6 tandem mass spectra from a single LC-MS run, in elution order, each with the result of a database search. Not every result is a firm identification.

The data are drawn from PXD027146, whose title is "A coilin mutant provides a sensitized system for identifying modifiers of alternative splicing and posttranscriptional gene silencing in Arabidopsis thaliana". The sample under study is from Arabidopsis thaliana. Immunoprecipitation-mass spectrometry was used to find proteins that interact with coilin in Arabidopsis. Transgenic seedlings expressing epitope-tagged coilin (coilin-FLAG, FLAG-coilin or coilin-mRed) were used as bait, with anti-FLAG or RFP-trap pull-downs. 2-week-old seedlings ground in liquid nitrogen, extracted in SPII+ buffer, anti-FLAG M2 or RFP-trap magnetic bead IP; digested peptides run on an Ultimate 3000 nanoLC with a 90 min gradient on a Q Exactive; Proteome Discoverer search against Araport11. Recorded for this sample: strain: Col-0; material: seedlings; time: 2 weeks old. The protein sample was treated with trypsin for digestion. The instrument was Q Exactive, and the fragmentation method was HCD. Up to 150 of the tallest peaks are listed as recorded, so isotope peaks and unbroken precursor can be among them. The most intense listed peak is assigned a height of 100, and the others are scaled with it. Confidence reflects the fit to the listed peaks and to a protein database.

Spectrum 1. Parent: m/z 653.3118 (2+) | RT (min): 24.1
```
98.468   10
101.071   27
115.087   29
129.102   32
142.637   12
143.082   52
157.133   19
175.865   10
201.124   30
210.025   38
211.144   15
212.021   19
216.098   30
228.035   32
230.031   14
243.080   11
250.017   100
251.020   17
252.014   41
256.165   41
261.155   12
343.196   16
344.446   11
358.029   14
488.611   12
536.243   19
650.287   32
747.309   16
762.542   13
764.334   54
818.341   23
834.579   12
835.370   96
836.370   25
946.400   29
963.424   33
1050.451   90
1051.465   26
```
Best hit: AALSQANNGW(+31.99)NK
ID confidence: 85%
Taxon: Arabidopsis thaliana
Marked peaks: imm. Q (101.071), a2 (115.087), y1-H2O (129.102), b2 (143.082), internal-LS (201.124), internal-SQ (216.098), b3 (256.165), y2 (261.155), b4 (343.196), y4 (536.243), y5 (650.287), y6-NH3 (747.309), y6 (764.334), y7-NH3 (818.341), y7 (835.370), y7 isotope (836.370), y8-NH3 (946.400), y8 (963.424), y9 (1050.451)

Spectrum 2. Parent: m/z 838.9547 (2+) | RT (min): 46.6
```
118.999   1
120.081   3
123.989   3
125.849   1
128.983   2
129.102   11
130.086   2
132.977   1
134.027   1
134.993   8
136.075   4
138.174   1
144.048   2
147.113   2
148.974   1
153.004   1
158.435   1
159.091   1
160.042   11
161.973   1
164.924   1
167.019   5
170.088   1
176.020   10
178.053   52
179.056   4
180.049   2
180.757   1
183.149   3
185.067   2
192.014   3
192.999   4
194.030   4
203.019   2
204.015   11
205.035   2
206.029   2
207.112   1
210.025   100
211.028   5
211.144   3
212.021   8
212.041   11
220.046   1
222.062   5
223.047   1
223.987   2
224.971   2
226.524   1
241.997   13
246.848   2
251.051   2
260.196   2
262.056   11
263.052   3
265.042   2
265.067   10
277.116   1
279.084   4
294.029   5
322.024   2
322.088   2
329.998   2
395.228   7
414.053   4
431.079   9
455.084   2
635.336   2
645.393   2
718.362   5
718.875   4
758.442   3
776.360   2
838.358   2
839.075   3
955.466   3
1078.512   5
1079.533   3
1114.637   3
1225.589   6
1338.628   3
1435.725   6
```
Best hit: KLPLFGC(+57.02)TDSAQVLK
ID confidence: 80%
Marked peaks: imm. F (120.081), y1-H2O (129.102), y1-NH3 (130.086), y1 (147.113), y2 (260.196), y6 (645.393), y13 2+ (718.362), y10 (1078.512), y11 (1225.589), y13 (1435.725)

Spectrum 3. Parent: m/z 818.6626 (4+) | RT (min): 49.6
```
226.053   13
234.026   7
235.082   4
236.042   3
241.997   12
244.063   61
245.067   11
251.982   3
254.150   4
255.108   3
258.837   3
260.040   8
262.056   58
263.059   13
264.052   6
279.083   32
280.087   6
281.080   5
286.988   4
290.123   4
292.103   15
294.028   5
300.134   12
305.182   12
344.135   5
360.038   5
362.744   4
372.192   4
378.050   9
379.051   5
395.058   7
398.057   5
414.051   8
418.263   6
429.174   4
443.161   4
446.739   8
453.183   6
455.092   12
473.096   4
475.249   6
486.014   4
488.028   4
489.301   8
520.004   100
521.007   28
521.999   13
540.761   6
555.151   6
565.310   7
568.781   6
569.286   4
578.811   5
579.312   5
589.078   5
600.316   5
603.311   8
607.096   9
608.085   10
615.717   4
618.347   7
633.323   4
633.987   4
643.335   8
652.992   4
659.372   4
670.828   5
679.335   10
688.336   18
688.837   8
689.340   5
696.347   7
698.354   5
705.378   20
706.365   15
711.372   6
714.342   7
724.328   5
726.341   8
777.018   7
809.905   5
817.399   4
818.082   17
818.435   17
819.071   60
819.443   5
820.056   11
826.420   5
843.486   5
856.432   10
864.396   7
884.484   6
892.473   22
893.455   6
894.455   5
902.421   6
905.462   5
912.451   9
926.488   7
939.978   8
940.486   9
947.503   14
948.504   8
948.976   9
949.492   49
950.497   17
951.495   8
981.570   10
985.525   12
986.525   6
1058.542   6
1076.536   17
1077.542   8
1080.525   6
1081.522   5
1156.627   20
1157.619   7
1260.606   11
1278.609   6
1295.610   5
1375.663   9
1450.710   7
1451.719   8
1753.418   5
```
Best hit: LSANKELQTPAKENGEVSPW(+15.99)EELSEALSAK
ID confidence: 40%
Marked peaks: b3-H2O (254.150), y3 (305.182), y4 (418.263), internal-PW(+15.99)E (429.174), y5 (489.301), y6 (618.347), b6 (643.335), y12-H2O 2+ (679.335), y12 2+ (688.336), y12 2+ isotope (688.837), y12 2+ 2nd isotope (689.340), y7 (705.378), b23 3+ (856.432), b8 (884.484), b17 2+ (905.462), b18-H2O 2+ (939.978), b18-H2O 2+ isotope (940.486), y9 (947.503), y9 isotope (948.504), b18 2+ (948.976), b9 (985.525), b9 isotope (986.525), y10-H2O (1058.542), y10 (1076.536), y10 isotope (1077.542), y11-H2O (1260.606), y11 (1278.609), y12 (1375.663)

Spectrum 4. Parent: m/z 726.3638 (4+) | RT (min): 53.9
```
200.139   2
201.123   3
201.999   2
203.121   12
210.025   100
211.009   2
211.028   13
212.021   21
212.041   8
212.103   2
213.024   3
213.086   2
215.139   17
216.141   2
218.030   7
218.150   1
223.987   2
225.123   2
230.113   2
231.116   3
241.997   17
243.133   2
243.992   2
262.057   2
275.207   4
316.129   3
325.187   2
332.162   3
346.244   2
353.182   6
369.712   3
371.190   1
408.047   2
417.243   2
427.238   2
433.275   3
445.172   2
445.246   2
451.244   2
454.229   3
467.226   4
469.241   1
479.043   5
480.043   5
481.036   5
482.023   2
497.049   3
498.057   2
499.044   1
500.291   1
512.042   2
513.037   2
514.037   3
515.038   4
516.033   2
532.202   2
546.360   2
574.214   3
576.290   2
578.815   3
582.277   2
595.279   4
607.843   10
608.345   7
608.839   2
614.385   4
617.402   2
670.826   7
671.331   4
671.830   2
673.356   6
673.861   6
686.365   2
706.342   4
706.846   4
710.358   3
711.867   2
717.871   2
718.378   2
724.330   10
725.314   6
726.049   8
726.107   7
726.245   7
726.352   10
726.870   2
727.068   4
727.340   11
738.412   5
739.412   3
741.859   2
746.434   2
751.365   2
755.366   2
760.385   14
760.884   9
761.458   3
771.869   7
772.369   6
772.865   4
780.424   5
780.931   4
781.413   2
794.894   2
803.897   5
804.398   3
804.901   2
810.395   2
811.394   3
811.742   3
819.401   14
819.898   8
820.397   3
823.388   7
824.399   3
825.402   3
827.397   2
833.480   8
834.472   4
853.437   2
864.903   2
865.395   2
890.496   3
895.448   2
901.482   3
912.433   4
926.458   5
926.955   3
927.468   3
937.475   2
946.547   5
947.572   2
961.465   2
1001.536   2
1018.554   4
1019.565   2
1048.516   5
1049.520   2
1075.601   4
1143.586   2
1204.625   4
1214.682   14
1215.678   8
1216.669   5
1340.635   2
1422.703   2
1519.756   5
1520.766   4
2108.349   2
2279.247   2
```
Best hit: ELQTPAKENGEVSPW(+31.99)EELSEALSAKK
ID confidence: 90%
Taxon: Arabidopsis thaliana
Marked peaks: a2 (215.139), a2 isotope (216.141), b2-H2O (225.123), b2 (243.133), y2 (275.207), y3 (346.244), b3-H2O (353.182), b3 (371.190), y8 2+ (417.243), y4 (433.275), b4-H2O (454.229), y5 (546.360), y6 (617.402), y12 2+ (711.867), y7 (746.434), y13-H2O 2+ (751.365), y13 2+ (760.385), y13 2+ isotope (760.884), y14-H2O 2+ (794.894), y14 2+ (803.897), y14 2+ isotope (804.398), y14 2+ 2nd isotope (804.901), y8 (833.480), y15 2+ (853.437), y17-H2O 2+ (937.475), y9 (946.547), y10 (1075.601), y11 (1204.625), y12 (1422.703), y13 (1519.756), y13 isotope (1520.766)

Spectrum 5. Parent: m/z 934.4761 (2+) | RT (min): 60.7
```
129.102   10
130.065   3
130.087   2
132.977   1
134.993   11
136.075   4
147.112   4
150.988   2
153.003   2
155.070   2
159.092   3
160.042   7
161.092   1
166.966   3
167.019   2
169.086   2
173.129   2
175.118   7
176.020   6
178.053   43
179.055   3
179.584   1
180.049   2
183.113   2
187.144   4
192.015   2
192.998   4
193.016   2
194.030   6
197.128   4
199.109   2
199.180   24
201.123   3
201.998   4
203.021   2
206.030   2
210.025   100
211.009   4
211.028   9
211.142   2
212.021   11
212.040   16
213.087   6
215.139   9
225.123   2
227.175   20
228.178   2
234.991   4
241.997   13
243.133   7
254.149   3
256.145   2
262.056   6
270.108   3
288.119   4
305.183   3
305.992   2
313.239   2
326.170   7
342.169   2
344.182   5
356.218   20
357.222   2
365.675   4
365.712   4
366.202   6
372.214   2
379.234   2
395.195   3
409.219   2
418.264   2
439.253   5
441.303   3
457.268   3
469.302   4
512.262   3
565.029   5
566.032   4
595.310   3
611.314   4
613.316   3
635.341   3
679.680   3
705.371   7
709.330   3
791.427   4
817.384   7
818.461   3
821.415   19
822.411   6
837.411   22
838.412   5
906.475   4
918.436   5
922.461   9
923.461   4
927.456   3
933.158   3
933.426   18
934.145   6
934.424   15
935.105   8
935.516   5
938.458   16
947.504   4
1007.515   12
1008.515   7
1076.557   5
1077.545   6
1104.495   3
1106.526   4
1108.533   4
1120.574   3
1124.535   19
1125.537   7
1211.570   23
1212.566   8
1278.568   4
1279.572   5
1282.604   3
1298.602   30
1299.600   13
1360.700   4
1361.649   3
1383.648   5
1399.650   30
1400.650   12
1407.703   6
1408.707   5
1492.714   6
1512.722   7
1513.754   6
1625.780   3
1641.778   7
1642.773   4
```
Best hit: LIELTSSW(+15.99)TPEVSSFR
ID confidence: 60%
Other contenders: LIELTSSWTP(+15.99)EVSSFR - 10%
The doubt is over which residue is modified.
Marked peaks (first sequence): imm. W (159.092), y1 (175.118), a2 (199.180), b2 (227.175), b2 isotope (228.178), internal-PEV (326.170), internal-ELT (344.182), b3 (356.218), b3 isotope (357.222), y3 (409.219), internal-IELT (457.268), b4 (469.302), y7 (821.415), y8 (922.461), y8 isotope (923.461), y9-H2O (1106.526), y9 (1124.535), y9 isotope (1125.537), y10 (1211.570), y10 isotope (1212.566), y11 (1298.602), y11 isotope (1299.600), y12 (1399.650), y12 isotope (1400.650), y13 (1512.722), y14 (1641.778), y14 isotope (1642.773)

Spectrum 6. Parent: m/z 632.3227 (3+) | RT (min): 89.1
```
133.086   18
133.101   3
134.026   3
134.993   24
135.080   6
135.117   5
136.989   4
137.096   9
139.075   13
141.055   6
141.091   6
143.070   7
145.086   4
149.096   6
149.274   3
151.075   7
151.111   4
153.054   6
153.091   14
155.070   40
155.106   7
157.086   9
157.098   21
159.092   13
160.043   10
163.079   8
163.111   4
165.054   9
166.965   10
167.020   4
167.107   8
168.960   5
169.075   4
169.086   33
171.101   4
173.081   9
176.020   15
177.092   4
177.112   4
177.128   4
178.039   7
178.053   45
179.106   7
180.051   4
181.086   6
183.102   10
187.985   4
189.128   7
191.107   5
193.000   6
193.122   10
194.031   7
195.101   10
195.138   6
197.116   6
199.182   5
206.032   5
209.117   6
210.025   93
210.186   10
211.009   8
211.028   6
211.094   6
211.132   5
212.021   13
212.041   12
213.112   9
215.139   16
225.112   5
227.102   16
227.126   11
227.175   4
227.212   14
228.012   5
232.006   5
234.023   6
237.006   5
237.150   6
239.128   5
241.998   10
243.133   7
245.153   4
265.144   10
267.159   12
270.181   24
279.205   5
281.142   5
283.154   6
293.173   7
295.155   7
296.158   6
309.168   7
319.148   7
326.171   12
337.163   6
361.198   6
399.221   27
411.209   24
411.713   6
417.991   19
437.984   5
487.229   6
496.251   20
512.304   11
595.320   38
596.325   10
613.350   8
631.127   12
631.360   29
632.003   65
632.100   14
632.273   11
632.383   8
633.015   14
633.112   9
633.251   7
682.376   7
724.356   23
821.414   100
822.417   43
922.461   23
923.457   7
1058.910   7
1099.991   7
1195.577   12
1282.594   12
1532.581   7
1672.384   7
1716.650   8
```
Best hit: (+43.01)-LIELTSSWTPEVSSFR
ID confidence: 85%
Taxon: Arabidopsis thaliana
Marked peaks: b1 (157.098), imm. W (159.092), b2 (270.181), internal-PEV (326.171), b3 (399.221), y7 2+ (411.209), y7 2+ isotope (411.713), y4 (496.251), b4 (512.304), y5 (595.320), y5 isotope (596.325), b5 (613.350), b6-H2O (682.376), y6 (724.356), y7 (821.414), y7 isotope (822.417), y8 (922.461), y8 isotope (923.457), y10 (1195.577), y11 (1282.594)